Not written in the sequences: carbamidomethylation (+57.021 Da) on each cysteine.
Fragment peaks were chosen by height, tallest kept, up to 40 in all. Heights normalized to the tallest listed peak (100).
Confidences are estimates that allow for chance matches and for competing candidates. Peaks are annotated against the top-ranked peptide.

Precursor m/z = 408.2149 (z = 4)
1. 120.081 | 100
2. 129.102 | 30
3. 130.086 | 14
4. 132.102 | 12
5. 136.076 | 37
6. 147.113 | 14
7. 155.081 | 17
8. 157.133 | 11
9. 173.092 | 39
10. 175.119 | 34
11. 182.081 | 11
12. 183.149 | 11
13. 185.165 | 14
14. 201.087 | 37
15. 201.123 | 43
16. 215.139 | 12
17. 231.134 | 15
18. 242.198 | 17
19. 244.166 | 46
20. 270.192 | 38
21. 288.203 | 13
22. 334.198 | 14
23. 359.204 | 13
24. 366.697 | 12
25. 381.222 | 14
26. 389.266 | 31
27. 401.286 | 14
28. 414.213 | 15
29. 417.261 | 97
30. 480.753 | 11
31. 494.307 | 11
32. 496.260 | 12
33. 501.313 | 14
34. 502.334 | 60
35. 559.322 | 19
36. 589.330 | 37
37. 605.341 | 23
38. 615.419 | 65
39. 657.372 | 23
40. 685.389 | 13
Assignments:
- y1+ +K, 147.113
- y2+ +P, 244.166
- y3+ +H, 381.222
- y4+ +L, 494.307
- y5+ +Y, 657.372
- b2+ +RI, 270.192
- b3+ +F, 417.261
- y1-H2O+, 129.102
- y1-NH3+, 130.086
- a2+, 242.198
- a3+, 389.266
- PG internal, 155.081
- YLH internal, 414.213
- immonium F, 120.081
- immonium Y, 136.076
Suggested sequence: RIFPGGDTEYLHPK
Conf.: 99%
Competing matches: -
PTMs: none; Formula: C75H112N20O21; Backbone bonds with an ion: 7 of 13; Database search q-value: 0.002; Neutral mass: 1628.830 Da; Termini: one end was not made by the enzyme

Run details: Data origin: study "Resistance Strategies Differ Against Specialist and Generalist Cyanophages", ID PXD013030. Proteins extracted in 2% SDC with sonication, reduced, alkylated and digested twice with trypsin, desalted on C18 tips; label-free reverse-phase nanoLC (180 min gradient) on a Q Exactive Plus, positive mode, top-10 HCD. Experimental condition: organism: Synechococcus; treatment: cyanophage infection. Digestion enzyme: trypsin. Fragmentation method: HCD.